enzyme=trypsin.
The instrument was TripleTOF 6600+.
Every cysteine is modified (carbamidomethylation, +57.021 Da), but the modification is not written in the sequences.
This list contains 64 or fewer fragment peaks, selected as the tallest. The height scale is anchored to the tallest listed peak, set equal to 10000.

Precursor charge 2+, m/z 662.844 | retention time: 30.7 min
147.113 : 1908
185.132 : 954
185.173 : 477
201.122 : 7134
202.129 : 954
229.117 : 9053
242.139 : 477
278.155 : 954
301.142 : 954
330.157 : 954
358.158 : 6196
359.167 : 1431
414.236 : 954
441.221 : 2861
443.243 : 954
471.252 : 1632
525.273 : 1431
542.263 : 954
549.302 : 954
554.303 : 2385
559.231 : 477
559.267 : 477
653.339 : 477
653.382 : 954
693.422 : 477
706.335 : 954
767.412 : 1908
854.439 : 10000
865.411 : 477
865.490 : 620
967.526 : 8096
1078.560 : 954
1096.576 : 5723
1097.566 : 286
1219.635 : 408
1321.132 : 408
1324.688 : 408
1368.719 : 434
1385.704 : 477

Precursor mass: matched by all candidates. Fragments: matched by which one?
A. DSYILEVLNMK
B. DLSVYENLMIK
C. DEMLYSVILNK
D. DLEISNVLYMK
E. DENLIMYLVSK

D; DLEISNVLYMK. Matched b and y ions by option: 2 for A, 3 for B, 1 for C, 11 for D and 1 for E.

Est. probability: 99%
Fragment matches:
ion	m/z
y1 +K	147.113
y2 +M	278.155
y3 +Y	441.221
y4 +L	554.303
y6 +NV	767.412
y7 +S	854.439
y8 +I	967.526
y9 +E	1096.576
b2 +DL	229.117
b3 +E	358.158
b4 +I	471.252
y9-H2O	1078.560
a2	201.122
precursor	1324.688
internal-ISNV	414.236